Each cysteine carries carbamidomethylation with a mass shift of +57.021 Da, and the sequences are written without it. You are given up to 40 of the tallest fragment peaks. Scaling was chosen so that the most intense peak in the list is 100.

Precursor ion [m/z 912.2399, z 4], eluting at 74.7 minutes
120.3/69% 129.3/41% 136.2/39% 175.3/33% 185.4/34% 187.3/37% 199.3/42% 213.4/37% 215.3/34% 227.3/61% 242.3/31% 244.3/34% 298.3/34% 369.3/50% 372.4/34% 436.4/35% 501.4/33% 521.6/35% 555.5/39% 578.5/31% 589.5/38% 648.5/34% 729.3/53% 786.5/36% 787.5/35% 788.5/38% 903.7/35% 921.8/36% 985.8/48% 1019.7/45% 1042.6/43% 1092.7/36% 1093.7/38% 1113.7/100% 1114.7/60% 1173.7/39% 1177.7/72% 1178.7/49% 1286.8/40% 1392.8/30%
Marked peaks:
m/z 175.3: y1+
m/z 372.4: b7++
m/z 436.4: y4+
m/z 555.5: b5+
m/z 589.5: y11++
m/z 648.5: y6+
m/z 921.8: b17++
m/z 985.8: b18++
m/z 1092.7: b20++
m/z 1173.7: b11+
m/z 1177.7: y11+
m/z 1178.7: y11+ isotope
m/z 1286.8: b12+
Peptide: ARLDVSTTESLLIDKAQQLTLTAPEMTALVGGM(ox)R
How sure: favoured, 75%
Alternatives: ARLDVSTTESLLIDKAQQLTLTAPEM(ox)TALVGGMR (outside chance, 15%)
Too few site-determining ions to place the modification firmly.
Source protein: Catalase-peroxidase 1 (katG1, Q7A978) | Location: 584-617 | Taxon: Escherichia coli | Neutral mass: 3644.930 Da

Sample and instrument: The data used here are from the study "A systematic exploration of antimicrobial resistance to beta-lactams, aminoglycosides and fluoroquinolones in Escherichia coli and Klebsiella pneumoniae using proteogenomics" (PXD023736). Sample: Escherichia coli. Conditions of this sample: material: cell pellet; medium: Mueller-Hinton II broth; time: overnight culture. Digestion protease: trypsin. Spectra were recorded on Orbitrap Fusion Lumos using HCD fragmentation. The fragment scans are low resolution (about ±0.5 m/z).